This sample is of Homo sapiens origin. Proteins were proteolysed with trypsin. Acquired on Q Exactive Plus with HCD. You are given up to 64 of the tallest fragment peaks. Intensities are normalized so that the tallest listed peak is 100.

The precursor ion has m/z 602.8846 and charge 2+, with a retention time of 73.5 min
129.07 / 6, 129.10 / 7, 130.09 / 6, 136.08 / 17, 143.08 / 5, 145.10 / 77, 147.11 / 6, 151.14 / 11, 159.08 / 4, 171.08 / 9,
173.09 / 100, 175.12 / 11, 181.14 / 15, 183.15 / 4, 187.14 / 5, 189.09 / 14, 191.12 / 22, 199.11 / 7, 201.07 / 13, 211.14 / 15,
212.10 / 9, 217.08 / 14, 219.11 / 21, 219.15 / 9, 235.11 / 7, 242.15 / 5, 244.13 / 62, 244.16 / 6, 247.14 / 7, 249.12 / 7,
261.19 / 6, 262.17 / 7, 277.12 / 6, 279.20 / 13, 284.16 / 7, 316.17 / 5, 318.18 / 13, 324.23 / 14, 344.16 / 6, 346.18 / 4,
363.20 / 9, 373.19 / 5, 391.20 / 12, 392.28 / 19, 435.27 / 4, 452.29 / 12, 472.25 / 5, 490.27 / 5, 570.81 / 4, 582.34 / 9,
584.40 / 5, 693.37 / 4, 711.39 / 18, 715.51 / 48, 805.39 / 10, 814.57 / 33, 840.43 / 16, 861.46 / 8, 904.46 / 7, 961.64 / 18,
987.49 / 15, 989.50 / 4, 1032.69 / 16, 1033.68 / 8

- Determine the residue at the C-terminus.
  Lysine [K].

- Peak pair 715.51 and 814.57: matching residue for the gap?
  Spacing 99.06 -> valine (V), residue mass 99.07.

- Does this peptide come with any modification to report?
  Yes; a SILAC label on K11.

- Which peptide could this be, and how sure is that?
  TAAFVLPILQK(+4.03)
Posterior probability: 99%

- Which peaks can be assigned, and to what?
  {"b2": 173.09, "a2": 145.10, "b3": 244.13, "y6": 715.51, "y7": 814.57, "int. AF-CO": 191.12, "int. AF": 219.11, "y3": 392.28, "y8": 961.64, "y9": 1032.69, "int. LP": 211.14, "int. LPI": 324.23, "int. AFV": 318.18, "y2": 279.20, "int. PILQ": 452.29, "b4": 391.20, "y1": 151.14, "int. FV-CO": 219.15, "a4": 363.20, "int. FV": 247.14, "y2-NH3": 262.17, "y2-H2O": 261.19, "b5": 490.27, "b5-H2O": 472.25, "int. LQ": 242.15, "b4-H2O": 373.19, "int. AA": 143.08, "int. LP-CO": 183.15}

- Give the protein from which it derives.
  Probable ATP-dependent RNA helicase DDX49 (DDX49, Q9Y6V7), residues 53 to 63.